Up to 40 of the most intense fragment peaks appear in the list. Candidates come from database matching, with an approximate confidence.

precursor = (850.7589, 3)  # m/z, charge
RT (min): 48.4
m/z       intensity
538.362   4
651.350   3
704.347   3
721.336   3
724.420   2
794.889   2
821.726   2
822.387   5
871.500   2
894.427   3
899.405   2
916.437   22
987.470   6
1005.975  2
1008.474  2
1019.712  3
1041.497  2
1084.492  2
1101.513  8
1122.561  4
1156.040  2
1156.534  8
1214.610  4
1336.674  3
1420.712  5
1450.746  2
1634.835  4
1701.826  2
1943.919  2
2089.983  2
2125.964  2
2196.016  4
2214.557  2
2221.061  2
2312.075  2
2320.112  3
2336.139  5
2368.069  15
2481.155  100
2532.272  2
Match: LTPLIGEFSTNYLNAPDQEAQTK
Est. probability: 0.90
Chemical formula: C113H176N28O39
Mass error: -3.9 ppm
Matched intensity: 28%
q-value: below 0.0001
From protein: Uncharacterized protein (Fjoh_4288, A5FBW9)
Order not shown by the fragments: L1-T2, P3-L4, G6-E7, S9-Y12, P16-D17, Q18-K23
Explained peaks: b5 = 538.36; y6 = 704.35; b7 = 724.42; b8 = 871.50; y8-NH3 = 899.41; y8 = 916.44; y9 = 987.47; y10-NH3 = 1084.49; y10 = 1101.51; y11 = 1214.61; b12 = 1336.67; b15 = 1634.84; y19 = 2125.96; y20-H2O = 2221.06; y21 = 2336.14

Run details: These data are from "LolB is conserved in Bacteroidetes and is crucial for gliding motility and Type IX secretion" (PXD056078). The sample was sourced from Flavobacterium johnsoniae. Protease: trypsin. For these measurements the instrument was timsTOF Pro.